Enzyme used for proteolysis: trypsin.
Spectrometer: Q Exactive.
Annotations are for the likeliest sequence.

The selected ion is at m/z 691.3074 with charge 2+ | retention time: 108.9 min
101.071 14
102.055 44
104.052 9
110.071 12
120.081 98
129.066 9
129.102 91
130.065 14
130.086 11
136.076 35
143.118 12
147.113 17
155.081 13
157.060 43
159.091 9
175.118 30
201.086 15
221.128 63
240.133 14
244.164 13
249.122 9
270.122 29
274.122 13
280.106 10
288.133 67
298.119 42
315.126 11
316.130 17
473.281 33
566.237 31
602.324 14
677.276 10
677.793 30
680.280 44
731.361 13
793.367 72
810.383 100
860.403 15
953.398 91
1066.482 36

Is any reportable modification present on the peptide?
Yes. Reportable: carbamidomethylation on C4 and carbamidomethylation on C7.

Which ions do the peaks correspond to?
147.11 y1 | 566.24 y4 | 680.28 y5 | 793.37 y6 | 953.40 y7 | 1066.48 y8 | 316.13 b2 | 129.10 y1-H2O | 130.09 y1-NH3 | 298.12 b2-H2O | 102.06 a1 | 288.13 a2 | 101.07 immonium Q | 104.05 immonium M | 159.09 immonium W

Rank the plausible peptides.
{"EWLC(cam)LNC(cam)QMK": "99%"}

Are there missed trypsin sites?
None present.

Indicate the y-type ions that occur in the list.
y1, y4, y5, y6, y7 and y8.

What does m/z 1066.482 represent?
m/z 1066.482 is labelled y8, which refers to the last 8 residues (LCLNCQMK), charge 1+.

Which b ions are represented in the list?
b2.